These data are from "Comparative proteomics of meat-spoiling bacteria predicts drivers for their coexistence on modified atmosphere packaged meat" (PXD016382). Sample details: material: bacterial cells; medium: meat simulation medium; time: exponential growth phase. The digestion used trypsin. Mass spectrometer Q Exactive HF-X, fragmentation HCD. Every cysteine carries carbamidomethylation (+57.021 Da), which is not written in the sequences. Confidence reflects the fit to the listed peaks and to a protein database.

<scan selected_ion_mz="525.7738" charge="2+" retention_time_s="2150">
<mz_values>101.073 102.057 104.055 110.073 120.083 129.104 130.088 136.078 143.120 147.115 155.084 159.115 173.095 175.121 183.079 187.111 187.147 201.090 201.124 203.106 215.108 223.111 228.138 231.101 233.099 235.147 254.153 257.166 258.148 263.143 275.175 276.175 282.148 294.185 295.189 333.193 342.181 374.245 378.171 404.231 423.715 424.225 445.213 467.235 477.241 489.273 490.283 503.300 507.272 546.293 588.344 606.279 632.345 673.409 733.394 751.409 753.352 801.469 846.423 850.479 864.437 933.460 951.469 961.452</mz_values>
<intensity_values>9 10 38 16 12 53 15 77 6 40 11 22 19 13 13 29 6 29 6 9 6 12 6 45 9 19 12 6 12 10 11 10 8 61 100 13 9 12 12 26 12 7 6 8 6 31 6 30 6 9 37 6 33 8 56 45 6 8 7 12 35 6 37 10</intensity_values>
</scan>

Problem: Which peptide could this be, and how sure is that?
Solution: VSMTEVAGTR 99%

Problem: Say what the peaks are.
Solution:
175.121: y1
333.193: y3
404.231: y4
503.300: y5
632.345: y6
733.394: y7
864.437: y8
951.469: y9
187.111: b2
846.423: y8-H2O
423.715: y8-H2O++
933.460: y9-H2O
467.235: y9-H2O++
159.115: a2
228.138: int. VAG
102.057: E immonium
104.055: M immonium
Probable second peptide in the scan: EAVYVDVQK/2 at m/z 525.79, with y1 147.115, b2 201.090, y2 275.175, y3 374.245, y4 489.273, y5 588.344, y6 751.409, y7 850.479